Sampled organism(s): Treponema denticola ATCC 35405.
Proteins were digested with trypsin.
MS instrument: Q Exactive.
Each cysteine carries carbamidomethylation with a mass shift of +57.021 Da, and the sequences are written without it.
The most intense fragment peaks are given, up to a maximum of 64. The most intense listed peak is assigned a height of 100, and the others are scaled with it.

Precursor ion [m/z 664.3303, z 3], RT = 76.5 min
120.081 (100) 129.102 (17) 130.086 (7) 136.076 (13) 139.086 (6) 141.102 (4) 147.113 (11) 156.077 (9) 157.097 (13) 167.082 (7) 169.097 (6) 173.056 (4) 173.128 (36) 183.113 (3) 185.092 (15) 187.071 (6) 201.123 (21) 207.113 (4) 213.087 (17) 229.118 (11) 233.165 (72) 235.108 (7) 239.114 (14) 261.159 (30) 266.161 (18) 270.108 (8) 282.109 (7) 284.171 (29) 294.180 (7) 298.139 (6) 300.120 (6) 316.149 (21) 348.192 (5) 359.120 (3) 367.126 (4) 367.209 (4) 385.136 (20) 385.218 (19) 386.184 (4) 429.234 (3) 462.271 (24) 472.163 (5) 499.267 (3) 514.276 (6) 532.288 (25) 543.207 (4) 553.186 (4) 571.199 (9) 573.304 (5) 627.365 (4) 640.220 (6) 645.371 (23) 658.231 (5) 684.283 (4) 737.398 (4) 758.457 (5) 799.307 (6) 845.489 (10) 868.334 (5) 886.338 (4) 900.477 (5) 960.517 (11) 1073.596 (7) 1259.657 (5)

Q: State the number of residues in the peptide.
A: Its length is 18 residues.

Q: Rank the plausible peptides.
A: LFSPDGDGELDSIIFTHK (almost certain, 99%)

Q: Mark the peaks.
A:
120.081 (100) [imm(F)] 129.102 (17) [y1-H2O] 130.086 (7) [y1-NH3] 136.076 (13) [n/a] 139.086 (6) [n/a] 141.102 (4) [n/a] 147.113 (11) [y1] 156.077 (9) [n/a] 157.097 (13) [int. SP-CO] 167.082 (7) [int. SP-H2O] 169.097 (6) [n/a] 173.056 (4) [int. DG] 173.128 (36) [int. SI-CO] 183.113 (3) [int. SI-H2O] 185.092 (15) [int. SP] 187.071 (6) [int. GE] 201.123 (21) [int. SI] 207.113 (4) [int. FS-CO] 213.087 (17) [int. PD] 229.118 (11) [int. LD] 233.165 (72) [a2] 235.108 (7) [int. FS] 239.114 (14) [int. TH] 261.159 (30) [b2] 266.161 (18) [y2-H2O] 270.108 (8) [int. PDG] 282.109 (7) [int. SPD-H2O] 284.171 (29) [y2] 294.180 (7) [n/a] 298.139 (6) [int. LDS-H2O] 300.120 (6) [int. SPD] 316.149 (21) [int. LDS] 348.192 (5) [b3] 359.120 (3) [int. GDGE] 367.126 (4) [n/a] 367.209 (4) [y3-H2O] 385.136 (20) [int. PDGD] 385.218 (19) [y3] 386.184 (4) [int. FTH] 429.234 (3) [int. LDSI] 462.271 (24) [n/a] 472.163 (5) [n/a] 499.267 (3) [int. IFTH] 514.276 (6) [y4-H2O] 532.288 (25) [y4] 543.207 (4) [n/a] 553.186 (4) [n/a] 571.199 (9) [int. PDGDGE] 573.304 (5) [n/a] 627.365 (4) [y5-H2O] 640.220 (6) [n/a] 645.371 (23) [y5] 658.231 (5) [n/a] 684.283 (4) [n/a] 737.398 (4) [n/a] 758.457 (5) [y6] 799.307 (6) [n/a] 845.489 (10) [y7] 868.334 (5) [n/a] 886.338 (4) [n/a] 900.477 (5) [n/a] 960.517 (11) [y8] 1073.596 (7) [y9] 1259.657 (5) [y11]

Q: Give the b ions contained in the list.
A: b2 and b3.

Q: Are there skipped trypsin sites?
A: No site was missed.

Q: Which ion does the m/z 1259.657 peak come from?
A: m/z 1259.657 represents y11, namely the last 11 residues (GELDSIIFTHK), charge 1+.

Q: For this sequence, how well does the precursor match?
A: Error +0.4 ppm vs. calculated m/z 664.3301.